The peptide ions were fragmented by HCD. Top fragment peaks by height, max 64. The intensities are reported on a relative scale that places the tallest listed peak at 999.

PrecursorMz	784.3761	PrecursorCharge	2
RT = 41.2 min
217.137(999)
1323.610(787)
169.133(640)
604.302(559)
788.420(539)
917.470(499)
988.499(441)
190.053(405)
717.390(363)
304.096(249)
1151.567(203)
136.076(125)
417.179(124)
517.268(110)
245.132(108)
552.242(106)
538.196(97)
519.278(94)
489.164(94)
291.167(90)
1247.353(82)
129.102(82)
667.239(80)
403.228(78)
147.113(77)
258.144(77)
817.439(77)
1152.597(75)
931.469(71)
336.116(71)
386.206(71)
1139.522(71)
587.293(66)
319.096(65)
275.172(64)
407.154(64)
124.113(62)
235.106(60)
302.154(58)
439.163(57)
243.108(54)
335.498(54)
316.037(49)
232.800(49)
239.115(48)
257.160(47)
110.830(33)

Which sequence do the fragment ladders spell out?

The precursor appears at m/z 784.3761 with charge 2+; its neutral mass is 1566.738 Da.

y series, C-terminal end first, starting from the mass of water plus a proton (19.018):
y1 147.113: +128.095 = K
y2 275.172: +128.059 = Q
y3 403.228: +128.056 = Q
y4 517.268: +114.040 = N
y5 604.302: +87.034 = S
y6 717.390: +113.088 = L/I
y7 788.420: +71.030 = A
y8 917.470: +129.050 = E
y9 988.499: +71.029 = A
y10 1151.567: +163.068 = Y
y12 1323.610: +172.043 = perhaps D + G (order unknown)
Subtract the last y ion from the whole peptide (MH+): 244.13 = perhaps F + P, or L/I + M (order unknown)

From the N-terminus, the b series, with one proton (1.007) as its origin:
b2 245.132: +244.125 = perhaps F + P, or L/I + M (order unknown)
b3 302.154: +57.022 = G
b4 417.179: +115.025 = D

Together the steps give <gap 244.125>GDYAEALSNQQK, with each open stretch written as its mass. Mass does not tell L from I, so L stands for either.

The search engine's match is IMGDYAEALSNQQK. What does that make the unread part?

Gap 244.125 -> IM (244.125)
Whole peptide: calculated 1566.735 Da, measured 1566.738.

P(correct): 0.99
Marked peaks: 147.11: y1, 275.17: y2, 403.23: y3, 517.27: y4, 604.30: y5, 717.39: y6, 788.42: y7, 917.47: y8, 988.50: y9, 1151.57: y10, 1323.61: y12, 245.13: b2, 302.15: b3, 417.18: b4, 129.10: y1-H2O, 257.16: y2-H2O, 258.14: y2-NH3, 386.21: y3-NH3, 217.14: a2, 235.11: int(YA), 243.11: int(NQ), 304.10: int(MGD), 336.12: int(GDY), 407.15: int(GDYA), 136.08: immonium Y